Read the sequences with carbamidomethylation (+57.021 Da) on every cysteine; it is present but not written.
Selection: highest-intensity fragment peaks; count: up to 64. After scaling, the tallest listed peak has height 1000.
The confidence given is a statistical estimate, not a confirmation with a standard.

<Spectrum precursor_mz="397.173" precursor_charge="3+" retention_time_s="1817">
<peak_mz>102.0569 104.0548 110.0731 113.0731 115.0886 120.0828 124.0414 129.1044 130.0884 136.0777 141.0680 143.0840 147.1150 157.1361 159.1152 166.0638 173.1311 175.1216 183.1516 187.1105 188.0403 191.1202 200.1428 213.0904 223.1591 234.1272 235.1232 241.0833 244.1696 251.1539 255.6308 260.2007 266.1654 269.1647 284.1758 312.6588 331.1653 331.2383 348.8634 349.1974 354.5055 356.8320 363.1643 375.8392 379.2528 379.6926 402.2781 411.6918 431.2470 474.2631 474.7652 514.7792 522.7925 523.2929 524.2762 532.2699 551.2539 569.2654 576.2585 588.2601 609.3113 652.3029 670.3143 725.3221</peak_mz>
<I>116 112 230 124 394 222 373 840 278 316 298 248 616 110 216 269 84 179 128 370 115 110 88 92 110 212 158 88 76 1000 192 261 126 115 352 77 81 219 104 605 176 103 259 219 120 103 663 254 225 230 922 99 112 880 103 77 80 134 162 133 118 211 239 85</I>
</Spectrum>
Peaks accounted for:
y1	147.12
y4	588.26
y5	725.32
y5^2+	363.16
y6^2+	411.69
y1-H2O	129.10
y1-NH3	130.09
y5-CH4SO^2+	331.17
y6-CH4SO^2+	379.69
b2-CH4SO	141.07
prec-CH4SO^3+	375.84
M immonium	104.05
H immonium	110.07
Y immonium	136.08
Suggested sequence: GM[Oxidation]YPHYMM[Oxidation]K, tentative, 45%; or GM[Oxidation]YPHYM[Oxidation]MK, tentative, 45%
Source protein: Glutamine--fructose-6-phosphate aminotransferase [isomerizing] (glmS, A0A2X0QFP9); Residues: 248-256; Organism: Brochothrix thermosphacta

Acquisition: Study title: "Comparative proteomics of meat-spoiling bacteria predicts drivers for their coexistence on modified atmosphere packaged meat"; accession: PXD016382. Sample details: material: bacterial cells; medium: meat simulation medium; time: exponential growth phase. The peptides come from proteins digested with trypsin. Instrument: Q Exactive HF-X, HCD.